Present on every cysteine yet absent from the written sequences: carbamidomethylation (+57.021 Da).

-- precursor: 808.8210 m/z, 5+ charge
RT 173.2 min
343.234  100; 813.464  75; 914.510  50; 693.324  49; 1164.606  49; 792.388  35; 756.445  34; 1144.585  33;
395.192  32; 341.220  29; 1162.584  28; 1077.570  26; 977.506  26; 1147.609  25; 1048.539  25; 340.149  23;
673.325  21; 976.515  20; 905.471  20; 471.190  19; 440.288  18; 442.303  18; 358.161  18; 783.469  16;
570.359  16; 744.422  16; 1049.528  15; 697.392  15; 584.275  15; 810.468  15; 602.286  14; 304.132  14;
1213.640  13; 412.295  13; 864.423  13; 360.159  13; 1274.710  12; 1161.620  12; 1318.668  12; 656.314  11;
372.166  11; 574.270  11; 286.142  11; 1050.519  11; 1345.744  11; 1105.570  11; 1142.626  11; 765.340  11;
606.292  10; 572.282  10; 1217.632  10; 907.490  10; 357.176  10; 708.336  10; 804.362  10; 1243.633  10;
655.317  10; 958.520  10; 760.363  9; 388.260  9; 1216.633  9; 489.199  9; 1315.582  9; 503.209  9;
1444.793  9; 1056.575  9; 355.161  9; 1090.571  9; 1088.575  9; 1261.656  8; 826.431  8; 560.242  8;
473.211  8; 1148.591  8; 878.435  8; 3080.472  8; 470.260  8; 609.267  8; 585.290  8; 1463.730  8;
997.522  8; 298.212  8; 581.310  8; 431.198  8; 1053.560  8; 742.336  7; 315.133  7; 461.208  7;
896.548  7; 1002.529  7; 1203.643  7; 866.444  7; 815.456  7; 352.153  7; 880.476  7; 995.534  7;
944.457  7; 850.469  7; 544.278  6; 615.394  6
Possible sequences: {"ELDMLASTGEQASVALLAIALHGEGIDAVSYTGWQVPVK": 0.90}
Modified residues: none; Precursor mass error: +1.8 ppm; Share of listed intensity explained: 43%; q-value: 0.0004; Protein: Aspartokinase (lysC, Q1LPF1); Position in protein: 65-103; Taxon: Cupriavidus metallidurans; Stretches of unproven order: E1-D3, T8-V29, P37-K39
Peak annotations:
GID internal	286.142
ALL internal	298.212
b3-H2O	340.149
y3	343.234
SYT internal	352.153
GEGI internal	357.176
b3	358.161
LDM internal	360.159
GWQ internal	372.166
DMLA internal	431.198
y4	442.303
a4	461.208
b4-H2O	471.190
TGWQ internal	473.211
b4	489.199
y5	570.359
b5-H2O	584.275
b5	602.286
b6-H2O	655.317
b6	673.325
b7-H2O	742.336
y6	756.445
b7	760.363
y7	813.464
y16-NH3(2+)	866.444
y8	914.510
y9	1077.570
y22-NH3(2+)	1147.609
y10	1164.606
y23-H2O(2+)	1203.643
b13-H2O	1315.582
y26-NH3(2+)	1345.744
Looks chimeric with: LLNVPFVIADATTLTEAGYVGEDVENIIQK (4+, m/z 808.93): b3 341.220, b4 440.288, y6 744.422, y8 958.520, y10 1144.585, y13 1463.730

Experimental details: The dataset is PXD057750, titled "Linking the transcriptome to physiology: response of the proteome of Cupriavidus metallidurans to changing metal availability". Sample origin: Cupriavidus metallidurans CH34. Recorded for this sample: medium: Tris-buffered mineral salt medium with sodium gluconate. The peptides come from proteins digested with trypsin. Setup: Orbitrap Exploris 480, HCD.